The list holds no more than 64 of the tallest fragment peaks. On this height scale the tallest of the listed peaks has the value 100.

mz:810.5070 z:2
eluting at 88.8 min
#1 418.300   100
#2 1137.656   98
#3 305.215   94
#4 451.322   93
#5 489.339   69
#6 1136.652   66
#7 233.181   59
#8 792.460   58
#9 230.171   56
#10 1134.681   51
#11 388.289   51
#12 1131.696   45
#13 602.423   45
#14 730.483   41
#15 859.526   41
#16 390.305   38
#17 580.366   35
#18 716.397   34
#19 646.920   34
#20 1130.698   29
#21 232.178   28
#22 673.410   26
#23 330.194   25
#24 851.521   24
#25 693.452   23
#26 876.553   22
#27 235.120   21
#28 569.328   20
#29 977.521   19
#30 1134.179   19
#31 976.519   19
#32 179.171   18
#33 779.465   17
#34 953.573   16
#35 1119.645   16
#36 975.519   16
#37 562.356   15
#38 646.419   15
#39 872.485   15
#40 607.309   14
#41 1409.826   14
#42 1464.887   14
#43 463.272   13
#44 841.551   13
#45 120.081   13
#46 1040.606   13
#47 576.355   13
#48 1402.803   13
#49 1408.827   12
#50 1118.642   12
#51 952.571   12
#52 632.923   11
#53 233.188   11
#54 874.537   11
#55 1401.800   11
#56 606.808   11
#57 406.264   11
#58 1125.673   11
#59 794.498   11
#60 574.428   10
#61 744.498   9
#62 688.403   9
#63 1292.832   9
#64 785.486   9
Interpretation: [TMTpro]-LDTTHLLAK[TMTpro]
Reliability: possible, 55%
Other possibilities: [TMTpro]-LTTLGHLEK[TMTpro] [unlikely, 5%]
Annotated peaks for the leading candidate: 305.215 [cleaved tag] | 390.305 [a1] | 418.300 [b1] | 451.322 [y1] | 872.485 [b5]
Likely also present: [TMTpro]-LALQEK[TMTpro]PSTGTLEK[TMTpro] (3+), giving 489.339 [b2] | 580.366 [y2] | 602.423 [b3] | 693.452 [y3] | 730.483 [b4] | 794.498 [y4] | 851.521 [y5] | 859.526 [b5] | 1136.652 [y8]

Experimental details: This one is from Mus musculus. Conditions of this sample: run type: fraction series; material: cerebellum; fraction: 20. Digested with trypsin. Peptides were fragmented with HCD and the spectra were recorded on Orbitrap Exploris 480.